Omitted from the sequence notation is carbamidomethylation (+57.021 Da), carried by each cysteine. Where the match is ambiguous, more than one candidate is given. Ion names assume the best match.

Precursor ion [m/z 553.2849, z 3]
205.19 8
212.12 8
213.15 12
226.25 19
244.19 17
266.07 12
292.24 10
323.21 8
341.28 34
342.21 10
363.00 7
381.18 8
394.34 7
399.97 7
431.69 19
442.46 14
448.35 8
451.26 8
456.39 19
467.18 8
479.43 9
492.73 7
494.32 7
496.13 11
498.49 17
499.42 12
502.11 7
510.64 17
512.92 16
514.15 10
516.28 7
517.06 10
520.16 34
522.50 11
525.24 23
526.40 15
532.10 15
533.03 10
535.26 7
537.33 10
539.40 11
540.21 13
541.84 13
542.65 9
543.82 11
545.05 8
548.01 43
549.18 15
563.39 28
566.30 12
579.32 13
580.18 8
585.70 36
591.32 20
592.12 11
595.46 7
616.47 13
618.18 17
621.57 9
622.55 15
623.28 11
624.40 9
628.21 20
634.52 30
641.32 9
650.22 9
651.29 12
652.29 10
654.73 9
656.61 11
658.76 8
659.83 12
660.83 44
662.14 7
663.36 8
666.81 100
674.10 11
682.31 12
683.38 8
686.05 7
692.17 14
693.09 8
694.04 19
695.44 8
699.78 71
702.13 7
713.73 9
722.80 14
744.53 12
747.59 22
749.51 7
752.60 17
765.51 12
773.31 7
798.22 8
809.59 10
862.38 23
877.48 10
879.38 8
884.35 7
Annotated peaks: 563.39 (y5), 634.52 (y6 +A), 628.21 (y11++), 692.17 (y12++ +K), 456.39 (b7++), 512.92 (b8++ +L), 516.28 (b4-NH3)
Assignment: M(ox)QKEIQHLAPSTMK
Chance of being right: 0.95
Modified residues: oxidation on M1; Formula: C70H120N20O22S2; Monoisotopic mass: 1656.8327 Da; Explained intensity: 9%; Backbone bonds with an ion: 5 of 13; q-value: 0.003; Protein's organism: Caenorhabditis elegans; Measured neutral mass: 1656.833 Da

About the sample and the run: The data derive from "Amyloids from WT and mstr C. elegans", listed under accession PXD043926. Material from Caenorhabditis elegans was analysed. Sample conditions: strain: N2; genotype: wild type; material: whole worms; time: young adult; extract: amyloid enrichment (water-recovered, NaCl-precipitated insoluble fraction). Cleaved with trypsin. Peptides were fragmented with HCD and the spectra were recorded on Orbitrap Fusion Lumos. Fragment m/z values are accurate only to about 0.5.